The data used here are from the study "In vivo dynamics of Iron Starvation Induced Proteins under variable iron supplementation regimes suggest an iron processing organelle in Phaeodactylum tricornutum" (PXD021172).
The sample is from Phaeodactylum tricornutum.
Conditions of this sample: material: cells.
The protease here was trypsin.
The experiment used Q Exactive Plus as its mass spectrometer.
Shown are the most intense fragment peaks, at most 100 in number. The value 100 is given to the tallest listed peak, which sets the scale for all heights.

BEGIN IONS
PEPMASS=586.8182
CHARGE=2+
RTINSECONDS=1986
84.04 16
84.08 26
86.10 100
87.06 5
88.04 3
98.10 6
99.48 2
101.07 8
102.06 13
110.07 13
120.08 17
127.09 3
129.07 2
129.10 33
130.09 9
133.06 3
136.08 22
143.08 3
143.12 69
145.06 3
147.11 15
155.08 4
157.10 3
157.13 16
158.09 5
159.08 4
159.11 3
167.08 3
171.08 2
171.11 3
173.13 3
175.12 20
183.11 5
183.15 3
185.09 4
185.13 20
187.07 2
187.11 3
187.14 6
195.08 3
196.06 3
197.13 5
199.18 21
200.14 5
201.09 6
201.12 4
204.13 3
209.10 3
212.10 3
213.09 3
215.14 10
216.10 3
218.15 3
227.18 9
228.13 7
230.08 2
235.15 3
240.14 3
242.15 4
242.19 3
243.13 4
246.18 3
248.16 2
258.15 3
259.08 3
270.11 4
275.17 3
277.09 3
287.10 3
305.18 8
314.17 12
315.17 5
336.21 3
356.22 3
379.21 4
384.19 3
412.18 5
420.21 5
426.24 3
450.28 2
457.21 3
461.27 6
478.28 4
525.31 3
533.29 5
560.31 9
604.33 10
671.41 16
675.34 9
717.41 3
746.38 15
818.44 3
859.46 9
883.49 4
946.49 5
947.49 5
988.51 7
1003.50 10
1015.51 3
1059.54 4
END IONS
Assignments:
175.12: y1
560.31: y5
675.34: y6
746.38: y7
859.46: y8
988.51: y9
1059.54: y10
185.13: b2
314.17: b3
158.09: y1-NH3
157.13: a2
84.04: imm(E-H2O)
86.10: imm(L/I)
87.06: imm(N)
88.04: imm(D)
102.06: imm(E)
Leading candidate: LAELADSNAIR
How sure: secure
Competing matches: -
Chemical formula: C49H85N15O18
Precursor error: +1.8 ppm
Explained intensity: 33%
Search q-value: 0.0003
Measured neutral mass: 1171.622 Da
Order not fixed by the main ion series: S7-I10
Further peaks fit a co-eluting peptide: ILEM(ox)PITNVK, 2+, precursor 587.33. Ions: y1 147.11, b2 227.18, y2 246.18, y4 461.27, y6 671.41, y7 818.44, y8 947.49